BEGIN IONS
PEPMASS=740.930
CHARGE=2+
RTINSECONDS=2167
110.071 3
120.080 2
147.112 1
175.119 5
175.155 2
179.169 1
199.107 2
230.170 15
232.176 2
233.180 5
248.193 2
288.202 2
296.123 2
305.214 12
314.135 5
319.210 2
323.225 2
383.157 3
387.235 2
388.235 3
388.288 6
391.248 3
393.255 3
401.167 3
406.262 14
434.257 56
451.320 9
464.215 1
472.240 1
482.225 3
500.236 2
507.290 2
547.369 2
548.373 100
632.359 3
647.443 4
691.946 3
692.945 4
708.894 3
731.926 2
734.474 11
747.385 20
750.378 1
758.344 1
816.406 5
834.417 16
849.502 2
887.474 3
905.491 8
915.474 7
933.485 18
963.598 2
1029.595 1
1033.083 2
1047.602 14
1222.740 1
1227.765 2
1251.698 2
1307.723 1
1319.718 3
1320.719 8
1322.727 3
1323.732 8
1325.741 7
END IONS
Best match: [+304.2071]-EPTDSVPK[+304.2071] (99%)
Mods: a TMTpro tag on the N-terminus and a TMTpro tag on K8 | Formula: C53[13C]14H111N11[15N]4O21 | Bond coverage: 6 of 7 | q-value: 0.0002 | From protein: DNA excision repair protein ERCC-5 (ERCC5, P28715) | Location: 466-473 | Protein's organism: Homo sapiens | Observed mass: 1479.845 Da
Ion assignments:
199.107 → PT internal
296.123 → PTD-H2O internal
305.214 → whole tag
314.135 → PTD internal
401.167 → PTDS internal
406.262 → a1
434.257 → b1
451.320 → y1
500.236 → PTDSV internal
548.373 → y2
632.359 → b3
647.443 → y3
731.926 → prec-H2O++
734.474 → y4
747.385 → b4
816.406 → b5-H2O
834.417 → b5
849.502 → y5
905.491 → a6
915.474 → b6-H2O
933.485 → b6
1029.595 → y7-H2O
1047.602 → y7

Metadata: Experimental condition: organism: Homo sapiens; influenza A virus; strain: A549; material: cells; fraction: F14. Proteolysis was carried out with trypsin. Fragmented by HCD.